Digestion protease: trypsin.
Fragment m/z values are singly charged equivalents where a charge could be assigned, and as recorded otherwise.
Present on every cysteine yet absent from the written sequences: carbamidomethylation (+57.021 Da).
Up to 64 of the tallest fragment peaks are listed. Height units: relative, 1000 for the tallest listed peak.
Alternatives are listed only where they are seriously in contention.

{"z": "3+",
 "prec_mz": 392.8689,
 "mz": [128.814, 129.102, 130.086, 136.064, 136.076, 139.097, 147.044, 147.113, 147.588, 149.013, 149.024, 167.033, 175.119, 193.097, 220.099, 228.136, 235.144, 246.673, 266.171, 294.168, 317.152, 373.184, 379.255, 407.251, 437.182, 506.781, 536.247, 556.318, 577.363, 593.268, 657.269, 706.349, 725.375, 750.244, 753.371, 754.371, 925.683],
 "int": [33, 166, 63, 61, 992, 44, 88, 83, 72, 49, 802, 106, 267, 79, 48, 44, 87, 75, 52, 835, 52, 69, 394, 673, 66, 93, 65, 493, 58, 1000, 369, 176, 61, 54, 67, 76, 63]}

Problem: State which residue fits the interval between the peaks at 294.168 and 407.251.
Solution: Delta = 113.083; match: leucine or isoleucine (L/I) (residue mass 113.084).

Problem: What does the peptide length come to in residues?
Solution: 9 residues.

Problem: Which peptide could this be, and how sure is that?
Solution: RHIIGYM[Oxidation]DR (98%)

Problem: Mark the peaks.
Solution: y1 175.119 | y3 437.182 | y5 657.269 | b2 294.168 | b2++ 147.588 | b3 407.251 | b5 577.363 | y3-CH4SO 373.184 | y4-CH4SO 536.247 | y5-CH4SO 593.268 | y6-CH4SO 706.349 | a2 266.171 | a3 379.255 | immonium Y 136.076

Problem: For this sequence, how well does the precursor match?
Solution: We calculate m/z 392.8696, so the error is -1.8 ppm.